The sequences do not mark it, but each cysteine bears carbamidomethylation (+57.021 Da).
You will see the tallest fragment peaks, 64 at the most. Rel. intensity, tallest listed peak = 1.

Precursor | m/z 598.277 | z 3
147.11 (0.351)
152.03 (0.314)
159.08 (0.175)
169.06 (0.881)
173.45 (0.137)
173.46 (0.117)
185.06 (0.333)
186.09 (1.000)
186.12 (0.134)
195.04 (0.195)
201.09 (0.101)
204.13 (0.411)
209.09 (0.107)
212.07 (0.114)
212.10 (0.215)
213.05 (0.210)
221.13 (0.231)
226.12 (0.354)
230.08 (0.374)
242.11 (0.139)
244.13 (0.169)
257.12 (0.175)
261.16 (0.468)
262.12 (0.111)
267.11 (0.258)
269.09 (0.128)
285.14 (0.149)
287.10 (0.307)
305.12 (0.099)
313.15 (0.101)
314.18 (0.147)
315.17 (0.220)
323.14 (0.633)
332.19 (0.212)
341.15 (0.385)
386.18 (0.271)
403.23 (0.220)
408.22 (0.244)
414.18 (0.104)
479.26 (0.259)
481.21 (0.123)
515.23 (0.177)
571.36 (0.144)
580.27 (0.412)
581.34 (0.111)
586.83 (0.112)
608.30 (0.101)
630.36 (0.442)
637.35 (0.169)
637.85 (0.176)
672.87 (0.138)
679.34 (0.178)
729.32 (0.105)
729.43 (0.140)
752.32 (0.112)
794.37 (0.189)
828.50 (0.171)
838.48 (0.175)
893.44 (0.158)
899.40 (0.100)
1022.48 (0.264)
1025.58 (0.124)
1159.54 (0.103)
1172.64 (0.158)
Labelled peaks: 147.11 = y1, 261.16 = y2, 408.22 = y3, 479.26 = y4, 608.30 = y5, 679.34 = y6, 794.37 = y7, 893.44 = y8, 1022.48 = y9, 1159.54 = y10, 580.27 = y10 2+, 230.08 = b2, 287.10 = b3, 244.13 = y2-NH3, 212.07 = b2-H2O, 213.05 = b2-NH3, 269.09 = b3-H2O, 386.18 = internal-TFH, 414.18 = internal-FHE, 481.21 = internal-HEVD, 515.23 = internal-TFHE
Candidates:
* DNGVTFHEVDAEAFNK	almost certain, 99%
Explained intensity: 32%
Cleavages seen: 12 of 15
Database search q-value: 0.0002
Source protein: Bacterial extracellular solute-binding protein, family 7 (HMPREF0397_0438, D5RB53)
Residues: 297-312
Taxon: Fusobacterium nucleatum
Precursor neutral mass: 1791.809 Da
Order not shown by the fragments: D1-N2, V4-F6

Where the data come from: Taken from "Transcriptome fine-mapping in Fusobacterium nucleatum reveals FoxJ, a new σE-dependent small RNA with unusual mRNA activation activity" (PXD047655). The sample comes from Fusobacterium nucleatum subsp. nucleatum ATCC 23726. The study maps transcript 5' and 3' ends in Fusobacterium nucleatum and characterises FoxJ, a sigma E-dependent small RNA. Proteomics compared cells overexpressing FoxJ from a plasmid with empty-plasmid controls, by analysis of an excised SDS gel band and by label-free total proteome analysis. Experimental condition: strain: ATCC 23726; material: cells; genome: NZ_CP028109.1. The proteins had been digested by trypsin. The instrument was Orbitrap Fusion, and the fragmentation method was HCD.